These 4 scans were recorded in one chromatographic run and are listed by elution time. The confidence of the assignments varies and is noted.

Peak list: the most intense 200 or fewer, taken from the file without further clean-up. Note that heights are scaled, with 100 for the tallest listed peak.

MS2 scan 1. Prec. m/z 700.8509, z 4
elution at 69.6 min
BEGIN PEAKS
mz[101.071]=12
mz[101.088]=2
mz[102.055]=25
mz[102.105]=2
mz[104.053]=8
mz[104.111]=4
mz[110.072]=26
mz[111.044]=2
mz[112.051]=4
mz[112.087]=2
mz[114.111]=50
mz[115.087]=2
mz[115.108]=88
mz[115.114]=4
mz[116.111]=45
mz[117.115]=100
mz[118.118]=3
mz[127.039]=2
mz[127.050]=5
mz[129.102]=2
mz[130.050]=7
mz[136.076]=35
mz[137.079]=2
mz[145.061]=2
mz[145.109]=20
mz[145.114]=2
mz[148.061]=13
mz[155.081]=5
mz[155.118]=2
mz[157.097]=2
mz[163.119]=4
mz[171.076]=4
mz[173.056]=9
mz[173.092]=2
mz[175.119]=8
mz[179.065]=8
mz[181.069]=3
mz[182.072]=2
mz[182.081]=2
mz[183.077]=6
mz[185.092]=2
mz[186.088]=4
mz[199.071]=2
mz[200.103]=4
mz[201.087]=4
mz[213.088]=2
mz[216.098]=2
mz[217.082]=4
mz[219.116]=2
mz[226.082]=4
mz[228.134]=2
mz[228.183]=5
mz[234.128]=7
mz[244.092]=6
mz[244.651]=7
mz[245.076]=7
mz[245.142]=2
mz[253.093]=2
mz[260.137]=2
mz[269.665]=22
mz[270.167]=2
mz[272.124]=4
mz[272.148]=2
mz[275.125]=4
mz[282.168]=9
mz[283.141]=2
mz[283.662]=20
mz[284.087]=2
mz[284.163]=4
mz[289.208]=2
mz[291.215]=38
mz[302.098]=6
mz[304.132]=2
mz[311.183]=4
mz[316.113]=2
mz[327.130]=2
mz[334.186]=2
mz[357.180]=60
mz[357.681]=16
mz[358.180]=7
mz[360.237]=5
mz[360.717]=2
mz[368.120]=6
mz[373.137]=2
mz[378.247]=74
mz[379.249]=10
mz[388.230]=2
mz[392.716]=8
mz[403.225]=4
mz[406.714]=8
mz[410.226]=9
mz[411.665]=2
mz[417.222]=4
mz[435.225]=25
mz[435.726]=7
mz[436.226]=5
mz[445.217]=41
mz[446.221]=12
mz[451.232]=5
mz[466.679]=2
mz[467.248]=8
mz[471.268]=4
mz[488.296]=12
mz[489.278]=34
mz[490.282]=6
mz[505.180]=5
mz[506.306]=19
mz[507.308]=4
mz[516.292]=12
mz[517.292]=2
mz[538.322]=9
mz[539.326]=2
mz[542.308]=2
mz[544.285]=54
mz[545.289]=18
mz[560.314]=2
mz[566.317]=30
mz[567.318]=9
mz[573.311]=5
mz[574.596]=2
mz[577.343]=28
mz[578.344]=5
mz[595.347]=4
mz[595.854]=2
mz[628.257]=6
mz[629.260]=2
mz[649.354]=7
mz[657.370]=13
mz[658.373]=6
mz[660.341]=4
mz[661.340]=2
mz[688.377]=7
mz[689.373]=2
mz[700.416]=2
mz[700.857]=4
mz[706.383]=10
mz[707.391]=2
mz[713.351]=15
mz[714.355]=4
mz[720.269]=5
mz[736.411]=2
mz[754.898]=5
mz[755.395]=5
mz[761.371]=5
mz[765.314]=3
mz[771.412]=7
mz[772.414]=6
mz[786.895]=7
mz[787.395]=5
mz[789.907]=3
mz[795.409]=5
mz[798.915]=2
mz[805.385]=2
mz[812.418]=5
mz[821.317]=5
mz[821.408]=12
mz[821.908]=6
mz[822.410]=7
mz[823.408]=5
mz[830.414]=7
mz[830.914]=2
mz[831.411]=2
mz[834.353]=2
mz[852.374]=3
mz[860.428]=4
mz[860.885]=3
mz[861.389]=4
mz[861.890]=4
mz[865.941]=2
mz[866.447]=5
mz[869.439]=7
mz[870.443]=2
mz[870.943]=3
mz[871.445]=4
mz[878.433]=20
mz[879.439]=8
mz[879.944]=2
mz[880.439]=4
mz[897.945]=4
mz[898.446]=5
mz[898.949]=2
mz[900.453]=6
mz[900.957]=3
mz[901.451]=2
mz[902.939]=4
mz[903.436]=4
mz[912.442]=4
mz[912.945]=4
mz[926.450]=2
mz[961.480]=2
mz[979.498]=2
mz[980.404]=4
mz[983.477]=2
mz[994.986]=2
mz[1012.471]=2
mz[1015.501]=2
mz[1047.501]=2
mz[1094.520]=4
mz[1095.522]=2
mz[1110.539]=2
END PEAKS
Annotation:
ion	m/z
immonium Q	101.071
immonium E	102.055
immonium M	104.053
immonium H	110.072
reporter	114.111
reporter	115.108
reporter	115.114
reporter	116.111
reporter	117.115
reporter isotope	118.118
internal GV-CO	129.102
immonium Y	136.076
immonium Y isotope	137.079
internal GD-CO	145.061
tag ion	145.109
internal GV	157.097
internal GD	173.056
internal EA-CO	173.092
internal EA-H2O	183.077
internal QG	186.088
internal AQ	200.103
internal EA	201.087
internal QS	216.098
internal DE-CO	217.082
b3++	234.128
y3-H2O++	244.651
internal DE	245.076
y3-NH3++	245.142
internal VGD	272.124
b1	282.168
b4++	283.662
internal GDE-H2O	284.087
b4++ isotope	284.163
y1	291.215
internal GDE	302.098
internal GVM(+15.99)	304.132
internal DEA	316.113
b5++	357.180
b5++ isotope	357.681
b5++ 2nd isotope	358.180
y2-H2O	360.237
internal GDEA	373.137
y2	378.247
y2 isotope	379.249
internal K(+144.10)D	388.230
b6++	406.714
b2	410.226
b7++	435.225
b7++ isotope	435.726
b7++ 2nd isotope	436.226
b3	467.248
y3-H2O	488.296
y3-NH3	489.278
y3-NH3 isotope	490.282
y3	506.306
y3 isotope	507.308
internal QK(+144.10)D	516.292
internal QK(+144.10)D isotope	517.292
a4	538.322
a4 isotope	539.326
y4-NH3	560.314
b4	566.317
b4 isotope	567.318
internal GQK(+144.10)D	573.311
y4	577.343
y4 isotope	578.344
b5-CH4SO	649.354
y5-H2O	688.377
y5	706.383
y5 isotope	707.391
b5	713.351
b5 isotope	714.355
b12++	786.895
b12++ isotope	787.395
y12-H2O++	798.915
b6	812.418
y6	821.408
y6 isotope	822.410
y6 2nd isotope	823.408
b13++	830.414
b13++ isotope	830.914
b13++ 2nd isotope	831.411
y7-H2O	860.428
b7	869.439
b7 isotope	870.443
y7	878.433
y7 isotope	879.439
y7 2nd isotope	880.439
y14++	900.453
y14++ isotope	900.957
y14++ 2nd isotope	901.451
b14-H2O++	902.939
b14-H2O++ isotope	903.436
b15++	961.480
b17++	1047.501
Match: (+144.10)-HQGVM(+15.99)VGMGQK(+144.10)DSYVGDEAQSK(+144.10) via the M+1 peak
Chance of being right: 99%
Order taken from the database: G9-D12, Y14-V15

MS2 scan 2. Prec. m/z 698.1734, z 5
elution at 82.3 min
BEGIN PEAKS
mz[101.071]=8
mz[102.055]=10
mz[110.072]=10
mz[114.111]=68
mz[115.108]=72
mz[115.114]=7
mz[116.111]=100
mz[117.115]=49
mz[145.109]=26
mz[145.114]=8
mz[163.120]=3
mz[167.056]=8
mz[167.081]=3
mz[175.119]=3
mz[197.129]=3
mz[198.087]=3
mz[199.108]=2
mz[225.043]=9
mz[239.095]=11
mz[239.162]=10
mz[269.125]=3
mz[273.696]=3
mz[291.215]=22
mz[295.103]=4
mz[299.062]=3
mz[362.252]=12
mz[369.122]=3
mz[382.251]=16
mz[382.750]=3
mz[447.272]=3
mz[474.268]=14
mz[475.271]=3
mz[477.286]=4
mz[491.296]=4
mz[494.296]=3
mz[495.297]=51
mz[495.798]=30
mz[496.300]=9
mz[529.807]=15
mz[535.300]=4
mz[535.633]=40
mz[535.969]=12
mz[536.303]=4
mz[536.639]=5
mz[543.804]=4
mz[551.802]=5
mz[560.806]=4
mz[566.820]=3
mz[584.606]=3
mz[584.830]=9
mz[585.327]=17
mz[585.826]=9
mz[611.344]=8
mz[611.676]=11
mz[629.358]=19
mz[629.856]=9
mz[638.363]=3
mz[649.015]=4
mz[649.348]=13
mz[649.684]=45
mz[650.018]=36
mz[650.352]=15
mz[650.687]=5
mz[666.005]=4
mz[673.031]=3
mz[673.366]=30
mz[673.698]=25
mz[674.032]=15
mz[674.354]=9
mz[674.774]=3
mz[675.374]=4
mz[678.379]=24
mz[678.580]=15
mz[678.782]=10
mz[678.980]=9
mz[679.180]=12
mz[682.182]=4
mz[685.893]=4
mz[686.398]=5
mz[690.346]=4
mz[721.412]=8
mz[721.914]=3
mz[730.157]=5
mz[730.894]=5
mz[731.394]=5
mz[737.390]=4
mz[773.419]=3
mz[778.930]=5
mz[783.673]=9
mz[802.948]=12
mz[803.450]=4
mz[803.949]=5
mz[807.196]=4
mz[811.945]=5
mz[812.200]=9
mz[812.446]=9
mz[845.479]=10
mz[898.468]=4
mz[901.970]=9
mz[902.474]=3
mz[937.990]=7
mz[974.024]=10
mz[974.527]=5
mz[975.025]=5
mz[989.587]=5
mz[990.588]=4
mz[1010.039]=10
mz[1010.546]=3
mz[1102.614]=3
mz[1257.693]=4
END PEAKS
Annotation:
ion	m/z
immonium Q	101.071
immonium E	102.055
reporter	114.111
reporter	115.108
reporter	115.114
reporter	116.111
reporter	117.115
tag ion	145.109
y1	291.215
y2	362.252
y4++	382.251
y4++ isotope	382.750
b3	474.268
b3 isotope	475.271
y3	491.296
y6++	495.297
y6++ isotope	495.798
y6++ 2nd isotope	496.300
y7-H3PO4++	529.807
b11+++	535.633
b11+++ isotope	535.969
b11+++ 2nd isotope	536.303
b11+++ 3rd isotope	536.639
b8-H2O++	551.802
b8++	560.806
b13+++	611.344
b13+++ isotope	611.676
y9-H3PO4++	629.358
y9-H3PO4++ isotope	629.856
b14+++	649.684
b14+++ isotope	650.018
b14+++ 2nd isotope	650.352
b14+++ 3rd isotope	650.687
b15+++	673.366
b15+++ isotope	673.698
b15+++ 2nd isotope	674.032
parent-H3PO4^5	678.379
parent-H3PO4^5 isotope	678.580
parent-H3PO4^5 2nd isotope	678.782
parent-H3PO4^5 3rd isotope	678.980
y10-H3PO4++	685.893
y10-H3PO4++ isotope	686.398
b5	690.346
y11-H3PO4++	721.412
y11-H3PO4++ isotope	721.914
y12-H3PO4++	778.930
b11++	802.948
b11++ isotope	803.450
b11++ 2nd isotope	803.949
b14++	974.024
b14++ isotope	974.527
b14++ 2nd isotope	975.025
y6	989.587
y6 isotope	990.588
y9-H3PO4	1257.693
Match: (+144.10)-ITDSEASK(+144.10)PK(+144.10)DVQDAIAQS(+79.97)PEK(+144.10)EAK(+144.10) via the M+1 peak
Chance of being right: 98%
Protein: SAFB-like transcription modulator (Sltm, Q8CH25)
Location: 271-295
Species: Mus musculus
Order taken from the database: I1-D3, S4-E5, A6-K8, P9-D11, V12-Q13, I16-S19, P20-E21

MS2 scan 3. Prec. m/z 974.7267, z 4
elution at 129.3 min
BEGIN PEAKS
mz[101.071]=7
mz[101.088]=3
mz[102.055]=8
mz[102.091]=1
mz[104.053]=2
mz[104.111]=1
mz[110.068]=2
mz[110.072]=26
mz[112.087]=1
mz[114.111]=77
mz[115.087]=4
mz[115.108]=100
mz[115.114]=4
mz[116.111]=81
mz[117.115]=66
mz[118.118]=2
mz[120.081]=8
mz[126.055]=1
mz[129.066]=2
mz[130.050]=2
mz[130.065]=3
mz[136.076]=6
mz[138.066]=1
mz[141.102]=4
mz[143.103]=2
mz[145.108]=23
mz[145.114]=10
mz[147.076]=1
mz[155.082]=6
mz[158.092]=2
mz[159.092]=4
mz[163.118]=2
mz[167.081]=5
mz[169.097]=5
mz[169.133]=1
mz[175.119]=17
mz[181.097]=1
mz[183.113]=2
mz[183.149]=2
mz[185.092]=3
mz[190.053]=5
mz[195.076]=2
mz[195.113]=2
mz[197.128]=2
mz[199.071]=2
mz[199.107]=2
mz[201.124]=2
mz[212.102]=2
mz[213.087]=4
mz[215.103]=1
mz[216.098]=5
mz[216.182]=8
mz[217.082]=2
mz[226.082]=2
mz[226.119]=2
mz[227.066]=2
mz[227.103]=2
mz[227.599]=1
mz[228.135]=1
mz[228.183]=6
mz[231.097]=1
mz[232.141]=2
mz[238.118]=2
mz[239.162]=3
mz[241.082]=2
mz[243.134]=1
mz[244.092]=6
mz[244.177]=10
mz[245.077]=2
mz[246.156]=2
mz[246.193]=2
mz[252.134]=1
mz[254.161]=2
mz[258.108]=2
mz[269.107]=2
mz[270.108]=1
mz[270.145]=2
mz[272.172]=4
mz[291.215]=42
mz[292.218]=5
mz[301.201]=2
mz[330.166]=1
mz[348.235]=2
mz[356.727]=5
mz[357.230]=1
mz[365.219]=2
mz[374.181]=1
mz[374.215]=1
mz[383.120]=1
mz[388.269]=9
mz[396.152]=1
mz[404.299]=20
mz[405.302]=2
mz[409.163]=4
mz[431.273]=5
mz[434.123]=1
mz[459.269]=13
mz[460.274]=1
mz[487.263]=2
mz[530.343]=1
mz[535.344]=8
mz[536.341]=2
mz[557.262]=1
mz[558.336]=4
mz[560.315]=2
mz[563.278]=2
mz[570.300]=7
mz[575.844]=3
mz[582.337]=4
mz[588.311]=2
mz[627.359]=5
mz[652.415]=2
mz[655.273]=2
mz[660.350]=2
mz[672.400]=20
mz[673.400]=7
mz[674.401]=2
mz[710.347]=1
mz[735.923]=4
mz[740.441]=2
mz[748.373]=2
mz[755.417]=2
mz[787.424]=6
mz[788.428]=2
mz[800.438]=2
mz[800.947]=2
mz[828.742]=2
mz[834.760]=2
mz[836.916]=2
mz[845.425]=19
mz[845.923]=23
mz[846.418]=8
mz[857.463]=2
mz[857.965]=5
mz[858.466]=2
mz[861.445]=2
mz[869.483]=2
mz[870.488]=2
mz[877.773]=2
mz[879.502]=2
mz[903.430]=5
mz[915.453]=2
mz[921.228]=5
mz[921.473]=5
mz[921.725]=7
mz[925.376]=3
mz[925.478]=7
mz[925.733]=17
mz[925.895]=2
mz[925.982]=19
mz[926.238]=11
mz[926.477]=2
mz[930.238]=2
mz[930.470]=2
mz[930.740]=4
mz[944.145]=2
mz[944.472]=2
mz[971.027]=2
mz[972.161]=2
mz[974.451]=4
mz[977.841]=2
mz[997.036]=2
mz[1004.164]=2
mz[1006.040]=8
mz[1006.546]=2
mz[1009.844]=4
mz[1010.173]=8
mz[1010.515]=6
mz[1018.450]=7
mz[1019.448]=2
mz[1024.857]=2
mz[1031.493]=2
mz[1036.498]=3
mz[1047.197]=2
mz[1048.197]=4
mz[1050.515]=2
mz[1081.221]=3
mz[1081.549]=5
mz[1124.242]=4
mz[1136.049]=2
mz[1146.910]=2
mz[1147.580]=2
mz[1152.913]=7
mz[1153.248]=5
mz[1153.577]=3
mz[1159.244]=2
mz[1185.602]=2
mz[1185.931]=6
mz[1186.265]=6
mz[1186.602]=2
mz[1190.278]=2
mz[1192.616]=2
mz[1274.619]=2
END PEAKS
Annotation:
ion	m/z
immonium Q	101.071
immonium E	102.055
immonium M	104.053
immonium H	110.072
immonium R-NH3	112.087
reporter	114.111
reporter	115.108
reporter	115.114
reporter	116.111
reporter	117.115
reporter isotope	118.118
immonium Y	136.076
tag ion	145.108
a1	216.182
b1	244.177
y1	291.215
y1 isotope	292.218
internal LES	330.166
y2	404.299
y2 isotope	405.302
a3	431.273
b3	459.269
b3 isotope	460.274
a4	530.343
y3	535.344
b4	558.336
b5-H3PO4	627.359
y4	672.400
y4 isotope	673.400
y4 2nd isotope	674.401
b11-H3PO4++	735.923
b6-H3PO4	740.441
y5	787.424
y5 isotope	788.428
b12-H3PO4++	800.438
y12-NH3++	836.916
y12++	845.425
y12++ isotope	845.923
y12++ 2nd isotope	846.418
b13-H3PO4++	857.463
b13-H3PO4++ isotope	857.965
b13-H3PO4++ 2nd isotope	858.466
b7-H3PO4	869.483
b7-H3PO4 isotope	870.488
b15-H3PO4++	971.027
y7	1031.493
y16-H3PO4++	1050.515
Match: (+144.10)-VSQVS(+79.97)LESLEK(+144.10)ENVQS(+79.97)PRYLEEDDHMIK(+144.10) via the M+1 peak
Chance of being right: 95%
Protein: Nestin (Nes, Q6P5H2)
Location: 879-906
Species: Mus musculus
Order taken from the database: S2-Q3, S5-S16, P17-E21, E22-D23

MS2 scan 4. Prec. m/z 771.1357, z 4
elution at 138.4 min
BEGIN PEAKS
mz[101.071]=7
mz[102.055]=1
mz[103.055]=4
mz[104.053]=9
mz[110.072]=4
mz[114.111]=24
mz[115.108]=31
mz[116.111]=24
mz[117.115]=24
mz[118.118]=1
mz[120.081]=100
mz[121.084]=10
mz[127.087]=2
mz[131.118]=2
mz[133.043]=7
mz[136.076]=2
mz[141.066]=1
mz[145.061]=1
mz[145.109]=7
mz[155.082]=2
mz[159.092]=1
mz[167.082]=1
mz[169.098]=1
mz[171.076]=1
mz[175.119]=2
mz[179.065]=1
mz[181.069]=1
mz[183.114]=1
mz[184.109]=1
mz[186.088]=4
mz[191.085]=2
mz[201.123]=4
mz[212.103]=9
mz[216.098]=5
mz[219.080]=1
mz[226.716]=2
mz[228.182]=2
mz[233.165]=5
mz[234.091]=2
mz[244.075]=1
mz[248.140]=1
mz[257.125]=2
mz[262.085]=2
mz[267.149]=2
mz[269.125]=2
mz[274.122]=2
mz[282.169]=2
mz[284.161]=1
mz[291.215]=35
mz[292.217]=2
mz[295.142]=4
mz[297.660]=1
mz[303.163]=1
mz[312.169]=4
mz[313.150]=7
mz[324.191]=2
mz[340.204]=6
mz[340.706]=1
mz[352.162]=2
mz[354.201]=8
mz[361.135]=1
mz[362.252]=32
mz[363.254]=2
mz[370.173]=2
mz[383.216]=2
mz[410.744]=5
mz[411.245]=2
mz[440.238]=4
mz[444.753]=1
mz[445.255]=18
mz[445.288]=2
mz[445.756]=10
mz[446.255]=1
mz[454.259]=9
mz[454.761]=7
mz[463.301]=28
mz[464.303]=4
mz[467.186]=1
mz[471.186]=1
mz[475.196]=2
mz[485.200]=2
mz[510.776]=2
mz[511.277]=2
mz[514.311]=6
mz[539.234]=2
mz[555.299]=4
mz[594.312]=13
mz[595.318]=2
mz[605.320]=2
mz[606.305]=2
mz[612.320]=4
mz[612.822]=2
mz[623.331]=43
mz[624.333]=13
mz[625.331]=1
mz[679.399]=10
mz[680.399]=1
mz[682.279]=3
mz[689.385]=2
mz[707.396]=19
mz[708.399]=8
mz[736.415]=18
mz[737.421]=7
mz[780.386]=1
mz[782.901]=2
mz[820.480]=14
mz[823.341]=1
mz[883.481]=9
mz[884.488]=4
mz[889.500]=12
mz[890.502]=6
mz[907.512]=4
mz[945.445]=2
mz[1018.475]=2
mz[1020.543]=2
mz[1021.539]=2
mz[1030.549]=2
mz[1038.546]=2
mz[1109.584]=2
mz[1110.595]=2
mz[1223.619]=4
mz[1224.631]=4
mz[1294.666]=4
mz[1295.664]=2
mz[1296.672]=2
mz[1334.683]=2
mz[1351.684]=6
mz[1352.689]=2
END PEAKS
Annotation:
ion	m/z
immonium Q	101.071
immonium M	104.053
immonium H	110.072
reporter	114.111
reporter	115.108
reporter	116.111
reporter	117.115
reporter isotope	118.118
immonium F	120.081
immonium F isotope	121.084
internal GP-CO	127.087
immonium C(cam)	133.043
internal GS	145.061
tag ion	145.109
internal GP	155.082
internal LS-H2O	183.114
internal PN-CO	184.109
internal AN	186.088
internal SM-CO	191.085
internal LS	201.123
internal PN	212.103
internal NT	216.098
internal SM	219.080
internal C(+57.02)T-CO	234.091
internal C(+57.02)T-H2O	244.075
internal ANA	257.125
internal C(+57.02)T	262.085
internal FF-CO	267.149
internal GPN	269.125
internal IC(+57.02)	274.122
b1	282.169
y1	291.215
y1 isotope	292.217
internal FF	295.142
b5++	297.660
y4-H2O++	303.163
y4++	312.169
internal PNT	313.150
b6++	354.201
internal TN(+0.98)GS	361.135
y2	362.252
y2 isotope	363.254
internal GPNT	370.173
b2	383.216
b7++	410.744
b7++ isotope	411.245
b3	440.238
b8-H2O++	445.255
y3-H2O	445.288
b8-H2O++ isotope	445.756
b8-H2O++ 2nd isotope	446.255
b8++	454.259
b8++ isotope	454.761
y3	463.301
y3 isotope	464.303
internal PNTN(+0.98)G	485.200
b9-H2O++	510.776
b9-H2O++ isotope	511.277
b10++	555.299
b5	594.312
b5 isotope	595.318
y4-H2O	605.320
y4-NH3	606.305
b11++	612.320
b11++ isotope	612.822
y4	623.331
y4 isotope	624.333
y4 2nd isotope	625.331
a6	679.399
a6 isotope	680.399
b6-H2O	689.385
b6	707.396
b6 isotope	708.399
y5	736.415
y5 isotope	737.421
b7	820.480
y6	883.481
y6 isotope	884.488
b8-H2O	889.500
b8-H2O isotope	890.502
b8	907.512
b9-H2O	1020.543
b9-H2O isotope	1021.539
y7	1030.549
b9	1038.546
b10	1109.584
b10 isotope	1110.595
b12	1294.666
b12 isotope	1295.664
b12 2nd isotope	1296.672
b13	1351.684
b13 isotope	1352.689
Match: (+144.10)-HTGPGILSMANAGPNTN(+0.98)GSQFFIC(+57.02)TAK(+144.10) via the M+1 peak
Chance of being right: 65%
Other contenders: (+144.10)-HTGPGILSMANAGPN(+0.98)TNGSQFFIC(+57.02)TAK(+144.10) via the M+1 peak (10%); (+144.10)-HTGPGILSMANAGPNTNGSQFFIC(+57.02)TAK(+144.10) via the M+2 peak (10%); anything else (15%)
Protein: Peptidyl-prolyl cis-trans isomerase A (Ppia, P17742)
Location: 92-118
Species: Mus musculus

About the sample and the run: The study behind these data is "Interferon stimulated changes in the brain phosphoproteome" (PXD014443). In terms of species, the sample is from Mus musculus. Experimental condition: material: primary astrocytes; extract: singly phosphorylated peptides; fraction: 2. Proteolytic enzyme: trypsin. Source instrument: Q Exactive.